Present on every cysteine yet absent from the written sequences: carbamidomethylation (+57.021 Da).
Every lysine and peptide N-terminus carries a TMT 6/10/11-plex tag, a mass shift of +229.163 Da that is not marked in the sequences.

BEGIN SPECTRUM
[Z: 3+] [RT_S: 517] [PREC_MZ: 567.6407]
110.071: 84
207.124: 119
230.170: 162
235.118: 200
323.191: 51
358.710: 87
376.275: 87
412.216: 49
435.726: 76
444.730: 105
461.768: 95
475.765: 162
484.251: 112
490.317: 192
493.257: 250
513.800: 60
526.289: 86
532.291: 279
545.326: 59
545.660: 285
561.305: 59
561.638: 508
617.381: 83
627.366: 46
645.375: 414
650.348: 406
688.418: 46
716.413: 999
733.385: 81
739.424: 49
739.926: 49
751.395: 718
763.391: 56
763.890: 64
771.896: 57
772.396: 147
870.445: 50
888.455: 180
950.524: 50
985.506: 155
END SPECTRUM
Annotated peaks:
ion	m/z
immonium H	110.071
int. PH-CO	207.124
whole tag	230.170
int. PH	235.118
y1	376.275
y5-H2O++	435.726
y5++	444.730
b7++	475.765
y6-H2O++	484.251
y2	490.317
y6++	493.257
b8++	526.289
b3	532.291
precursor-H2O+++	561.638
a4	617.381
b4-H2O	627.366
b4	645.375
y3	650.348
a5	688.418
b5	716.413
y4-H2O	733.385
y4	751.395
y5-H2O	870.445
y5	888.455
b7	950.524
y6	985.506
Candidate sequences:
  SQSIAPHTCNK 0.99
Monoisotopic mass: 1699.9081 Da | Precursor error: -4.6 ppm | Intensity explained: 83% | Bond coverage: 8 of 10 | Taxon: Chaetomium thermophilum | Order not fixed by the main ion series: S1-S3

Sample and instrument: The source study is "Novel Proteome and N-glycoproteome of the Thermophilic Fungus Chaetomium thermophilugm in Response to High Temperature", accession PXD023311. Sample: Thermochaetoides thermophila. Sample details: strain: CGMCC 3.17990; material: mycelium; medium: CCM medium; time: 3 days growth; temperature: 30, 50 and 55 °C mixed in one TMT set; fraction: 8. Proteolytic enzyme: trypsin. Run on Q Exactive Plus, fragmented with HCD.